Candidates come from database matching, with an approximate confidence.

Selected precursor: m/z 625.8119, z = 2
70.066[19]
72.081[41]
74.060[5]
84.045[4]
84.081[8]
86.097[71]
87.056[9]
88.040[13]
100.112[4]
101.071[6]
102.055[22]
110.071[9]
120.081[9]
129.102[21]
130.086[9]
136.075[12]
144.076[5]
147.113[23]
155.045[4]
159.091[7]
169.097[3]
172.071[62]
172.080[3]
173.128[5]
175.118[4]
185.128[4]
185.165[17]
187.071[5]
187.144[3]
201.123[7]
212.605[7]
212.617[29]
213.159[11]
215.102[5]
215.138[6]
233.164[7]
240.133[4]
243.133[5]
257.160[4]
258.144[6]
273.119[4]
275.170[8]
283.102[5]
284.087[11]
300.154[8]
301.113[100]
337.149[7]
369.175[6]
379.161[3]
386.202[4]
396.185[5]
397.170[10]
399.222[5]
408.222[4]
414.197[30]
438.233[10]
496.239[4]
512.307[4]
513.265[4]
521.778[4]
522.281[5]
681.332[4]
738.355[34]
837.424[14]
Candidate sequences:
- NGEIVGGWYQK	0.99
Explained intensity: 78% | Backbone bonds with an ion: 8 of 10 | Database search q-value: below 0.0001 | Protein match: Eukaryotic translation initiation factor 2A (CNAG_05366, J9VWD6) | Residues whose order the peaks leave open: N1-G2, G7-W8
Ions assigned: imm(V) (72.081) | imm(E-H2O) (84.045) | imm(K-NH3) (84.081) | imm(L/I) (86.097) | a1 (87.056) | imm(Q) (101.071) | imm(E) (102.055) | y1-H2O (129.102) | y1-NH3 (130.086) | imm(Y) (136.075) | a2 (144.076) | y1 (147.113) | b2-NH3 (155.045) | imm(W) (159.091) | b2 (172.071) | internal IV-CO (185.165) | internal GE (187.071) | internal IV (213.159) | internal EI-CO (215.138) | internal EI (243.133) | y2-H2O (257.160) | y2-NH3 (258.144) | a3 (273.119) | y2 (275.170) | b3-H2O (283.102) | b3-NH3 (284.087) | internal GEI (300.154) | b3 (301.113) | a4 (386.202) | b4-H2O (396.185) | b4-NH3 (397.170) | internal GEIV (399.222) | b4 (414.197) | y3 (438.233) | b5-NH3 (496.239) | b5 (513.265) | y5 (681.332) | y6 (738.355) | y7 (837.424)

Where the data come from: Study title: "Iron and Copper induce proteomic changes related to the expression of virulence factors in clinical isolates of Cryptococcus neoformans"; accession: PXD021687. The sample derives from Cryptococcus neoformans VNI. The protease used was trypsin. The instrument used was Q Exactive HF.